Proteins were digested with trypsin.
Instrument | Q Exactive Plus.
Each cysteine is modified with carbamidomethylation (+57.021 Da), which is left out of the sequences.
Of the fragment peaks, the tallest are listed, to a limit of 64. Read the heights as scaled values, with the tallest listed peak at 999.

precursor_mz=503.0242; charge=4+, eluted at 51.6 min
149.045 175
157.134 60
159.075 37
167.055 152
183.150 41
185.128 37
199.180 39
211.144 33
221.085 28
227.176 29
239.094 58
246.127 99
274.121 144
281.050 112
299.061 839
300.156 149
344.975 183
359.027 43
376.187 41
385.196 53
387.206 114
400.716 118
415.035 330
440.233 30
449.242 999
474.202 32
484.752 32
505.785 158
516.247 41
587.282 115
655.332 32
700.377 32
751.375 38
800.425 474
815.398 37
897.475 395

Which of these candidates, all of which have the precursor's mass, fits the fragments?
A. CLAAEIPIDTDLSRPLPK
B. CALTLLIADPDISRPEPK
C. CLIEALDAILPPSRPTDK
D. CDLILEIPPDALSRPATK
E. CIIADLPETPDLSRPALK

Option C, CLIEALDAILPPSRPTDK.

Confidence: 99%
Peaks accounted for:
ion	m/z
y7	800.43
y7^2	400.72
y8 +P	897.48
y8^2	449.24
y9^2 +L	505.79
b2 +CL	274.12
b3 +I	387.21
b4 +E	516.25
b5 +A	587.28
b6 +L	700.38
b7 +D	815.40
y5-17^2	300.16
y8-18^2	440.23
a2	246.13
int. AL-28	157.13
int. LP-28	183.15
int. AL	185.13
int. LI-28	199.18
int. LP	211.14
int. LI	227.18